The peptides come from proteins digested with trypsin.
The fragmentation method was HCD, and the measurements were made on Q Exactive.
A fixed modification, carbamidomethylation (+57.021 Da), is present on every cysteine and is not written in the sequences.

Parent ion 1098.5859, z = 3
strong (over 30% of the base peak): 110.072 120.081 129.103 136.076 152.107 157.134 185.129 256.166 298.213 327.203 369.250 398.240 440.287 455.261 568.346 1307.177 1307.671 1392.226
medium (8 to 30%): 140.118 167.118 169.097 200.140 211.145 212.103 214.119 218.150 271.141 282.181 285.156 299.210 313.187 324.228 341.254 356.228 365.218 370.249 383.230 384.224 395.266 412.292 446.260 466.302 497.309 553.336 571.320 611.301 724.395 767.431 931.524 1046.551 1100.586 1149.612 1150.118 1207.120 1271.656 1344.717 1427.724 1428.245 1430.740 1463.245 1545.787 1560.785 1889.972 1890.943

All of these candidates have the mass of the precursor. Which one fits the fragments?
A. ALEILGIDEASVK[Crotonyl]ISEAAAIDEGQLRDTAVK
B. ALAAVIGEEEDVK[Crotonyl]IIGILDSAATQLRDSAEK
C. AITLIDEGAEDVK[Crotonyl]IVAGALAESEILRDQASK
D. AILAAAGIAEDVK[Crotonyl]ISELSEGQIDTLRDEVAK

Choose D, AILAAAGIAEDVK[Crotonyl]ISELSEGQIDTLRDEVAK. Looking at matched b and y ions, we get 2 for A, 3 for B, 1 for C and 19 for D.

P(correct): 0.99
Peak labels: y2 218.150, y4 446.260, y8 931.524, y9 1046.551, y12 1344.717, y14 1560.785, y17 1889.972, y20(2+) 1149.612, y21(2+) 1207.120, y22(2+) 1271.656, y23(2+) 1307.177, y25(2+) 1392.226, y26(2+) 1427.724, y27(2+) 1463.245, b2 185.129, b3 298.213, b4 369.250, b5 440.287, b7 568.346, y1-H2O 129.103, y2-H2O 200.140, y3-H2O 299.210, y10-H2O(2+) 571.320, b2-H2O 167.118, a2 157.134, a4 341.254, a5 412.292, internal AAA 214.119, internal LAA 256.166, internal AAAG 271.141, internal AAGI 313.187, internal LAAA 327.203, y20(2+) iso1 1150.118, y23(2+) iso1 1307.671